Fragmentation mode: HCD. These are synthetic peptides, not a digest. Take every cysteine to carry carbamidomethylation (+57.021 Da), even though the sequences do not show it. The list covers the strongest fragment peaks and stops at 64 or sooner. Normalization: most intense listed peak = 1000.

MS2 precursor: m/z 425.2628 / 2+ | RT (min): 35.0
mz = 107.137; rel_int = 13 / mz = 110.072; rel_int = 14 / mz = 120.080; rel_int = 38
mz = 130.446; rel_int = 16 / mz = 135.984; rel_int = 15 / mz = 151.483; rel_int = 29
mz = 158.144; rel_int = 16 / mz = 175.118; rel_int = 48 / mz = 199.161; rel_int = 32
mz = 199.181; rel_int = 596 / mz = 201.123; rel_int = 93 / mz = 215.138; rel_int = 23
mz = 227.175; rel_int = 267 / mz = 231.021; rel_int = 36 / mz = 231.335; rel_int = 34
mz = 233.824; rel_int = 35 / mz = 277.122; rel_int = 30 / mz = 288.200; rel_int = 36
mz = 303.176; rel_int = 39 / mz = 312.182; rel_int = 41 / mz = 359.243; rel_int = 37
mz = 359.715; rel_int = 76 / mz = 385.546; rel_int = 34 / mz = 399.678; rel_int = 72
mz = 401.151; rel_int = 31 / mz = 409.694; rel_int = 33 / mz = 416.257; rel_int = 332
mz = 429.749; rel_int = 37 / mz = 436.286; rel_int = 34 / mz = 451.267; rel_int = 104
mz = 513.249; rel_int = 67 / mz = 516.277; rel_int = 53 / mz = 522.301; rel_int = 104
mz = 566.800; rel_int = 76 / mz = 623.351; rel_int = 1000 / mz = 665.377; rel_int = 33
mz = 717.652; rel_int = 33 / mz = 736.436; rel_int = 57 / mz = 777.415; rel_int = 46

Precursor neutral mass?
Neutral mass: 848.511 Da; formula: (m/z − 1.00728) × 2.

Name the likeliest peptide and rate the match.
LLTAYIR
Chance of being right: 0.99

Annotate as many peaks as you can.
y1 175.118 | a2 199.181 | internal-LT 215.138 | b2 227.175 | y2 288.200 | y5-H2O(2+) 303.176 | y5(2+) 312.182 | y6-H2O(2+) 359.715 | prec-H2O(2+) 416.257 | y3 451.267 | y4 522.301 | y5 623.351 | y6 736.436

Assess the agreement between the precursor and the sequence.
The calculated m/z equals 425.2633; accordingly, the error equals -1.1 ppm.